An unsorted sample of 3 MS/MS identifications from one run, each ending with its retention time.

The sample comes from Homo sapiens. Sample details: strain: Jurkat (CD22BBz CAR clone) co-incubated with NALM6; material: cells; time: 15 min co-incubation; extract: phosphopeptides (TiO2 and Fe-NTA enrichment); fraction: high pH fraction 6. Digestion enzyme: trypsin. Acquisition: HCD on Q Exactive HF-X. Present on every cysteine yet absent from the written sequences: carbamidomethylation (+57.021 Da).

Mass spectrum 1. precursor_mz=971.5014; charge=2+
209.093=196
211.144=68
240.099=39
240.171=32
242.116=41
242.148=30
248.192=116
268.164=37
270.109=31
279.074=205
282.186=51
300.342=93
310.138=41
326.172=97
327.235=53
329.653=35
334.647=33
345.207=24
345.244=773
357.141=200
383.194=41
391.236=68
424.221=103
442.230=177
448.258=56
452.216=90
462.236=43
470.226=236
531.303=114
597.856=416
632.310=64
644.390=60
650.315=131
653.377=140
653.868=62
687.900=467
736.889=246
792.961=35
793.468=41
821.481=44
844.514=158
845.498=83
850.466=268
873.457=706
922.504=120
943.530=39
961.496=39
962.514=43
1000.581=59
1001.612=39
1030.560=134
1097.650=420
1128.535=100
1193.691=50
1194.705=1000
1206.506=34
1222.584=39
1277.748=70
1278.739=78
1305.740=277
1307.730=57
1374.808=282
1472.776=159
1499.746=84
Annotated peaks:
* 211.14 = int(PL)
* 242.12 = int(SGP)
* 248.19 = y2+
* 268.16 = int(GPL)
* 279.07 = int(PT[Phospho])
* 327.24 = y3-H2O+
* 345.24 = y3+
* 357.14 = b4+
* 442.23 = a5+
* 452.22 = b5-H2O+
* 470.23 = b5+
* 531.30 = y5+
* 597.86 = y12++
* 644.39 = y6+
* 650.32 = b7-H3PO4+
* 687.90 = y14-H3PO4++
* 736.89 = y14++
* 792.96 = y16-H3PO4++
* 793.47 = y16-H3PO4++ isotope
* 821.48 = y17-H3PO4++
* 844.51 = y8+
* 922.50 = precursor-H3PO4++
* 1097.65 = y11+
* 1194.71 = y12+
* 1277.75 = y13-H3PO4+
* 1374.81 = y14-H3PO4+
* 1472.78 = y14+
Suggested sequence: DSGPLPT[Phospho]PPGVSLLGEPPK[Label:2H(4)] (99%)
Eluted at 116.3 min

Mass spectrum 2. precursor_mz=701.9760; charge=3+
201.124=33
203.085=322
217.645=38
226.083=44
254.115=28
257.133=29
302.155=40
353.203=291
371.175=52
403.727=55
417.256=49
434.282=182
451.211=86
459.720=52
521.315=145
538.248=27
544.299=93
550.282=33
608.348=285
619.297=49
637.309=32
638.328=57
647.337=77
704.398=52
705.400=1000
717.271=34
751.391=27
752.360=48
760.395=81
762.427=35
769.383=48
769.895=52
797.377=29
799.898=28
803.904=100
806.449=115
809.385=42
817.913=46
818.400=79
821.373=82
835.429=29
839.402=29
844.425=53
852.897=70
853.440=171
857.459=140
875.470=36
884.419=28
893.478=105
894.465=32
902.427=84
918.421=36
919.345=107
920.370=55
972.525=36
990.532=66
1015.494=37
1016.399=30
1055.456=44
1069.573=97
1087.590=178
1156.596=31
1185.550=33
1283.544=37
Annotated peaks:
* 203.09 = b2+
* 217.65 = y4++
* 302.16 = b3+
* 353.20 = y7++
* 371.18 = b4-H3PO4+
* 403.73 = y8++
* 417.26 = y4-NH3+
* 434.28 = y4+
* 521.32 = y5+
* 544.30 = y11++
* 608.35 = y6+
* 647.34 = y13-H3PO4++
* 705.40 = y7+
* 752.36 = b7-H3PO4+
* 806.45 = y8+
* 809.39 = y15-H2O++
* 852.90 = y16-H3PO4++
* 875.47 = y9-H2O+
* 893.48 = y9+
* 902.43 = y17-H3PO4++
* 972.53 = y10-H2O+
* 990.53 = y10+
* 1016.40 = b9-H3PO4+
* 1069.57 = y11-H2O+
* 1087.59 = y11+
Suggested sequence: AMVS[Phospho]PFHS[Phospho]PPSTPSSPGVR[Label:13C(6)] (99%)
Eluted at 77.1 min

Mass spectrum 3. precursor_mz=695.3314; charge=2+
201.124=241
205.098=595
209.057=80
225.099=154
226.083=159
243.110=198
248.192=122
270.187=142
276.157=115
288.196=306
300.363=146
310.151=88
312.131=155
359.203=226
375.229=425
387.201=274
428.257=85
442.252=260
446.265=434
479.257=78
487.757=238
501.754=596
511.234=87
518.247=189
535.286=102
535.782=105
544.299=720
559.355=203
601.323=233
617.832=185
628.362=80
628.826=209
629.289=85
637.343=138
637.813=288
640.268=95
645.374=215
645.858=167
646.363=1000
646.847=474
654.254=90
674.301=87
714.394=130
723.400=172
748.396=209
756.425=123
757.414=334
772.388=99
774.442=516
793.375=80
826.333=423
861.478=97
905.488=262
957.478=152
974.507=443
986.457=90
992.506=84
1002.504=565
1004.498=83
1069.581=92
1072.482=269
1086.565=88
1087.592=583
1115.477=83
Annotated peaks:
* 201.12 = int(SL)
* 205.10 = b2+
* 225.10 = int(SH)
* 270.19 = y2-H2O+
* 288.20 = y2+
* 375.23 = y3+
* 387.20 = b4-H3PO4+
* 428.26 = y4-H2O+
* 446.27 = y4+
* 487.76 = y9-H3PO4++
* 518.25 = b5-H3PO4+
* 544.30 = y10-H3PO4++
* 559.36 = y5+
* 617.83 = y11-H3PO4++
* 628.36 = y6-H2O+
* 756.43 = y7-H2O+
* 757.41 = y7-NH3+
* 774.44 = y7+
* 905.49 = y8+
* 974.51 = y9-H3PO4+
* 1004.50 = b10-H3PO4+
* 1072.48 = y9+
* 1087.59 = y10-H3PO4+
Suggested sequence: GFLS[Phospho]MQSLASHK[Label:2H(4)] (99%)
Eluted at 79.0 min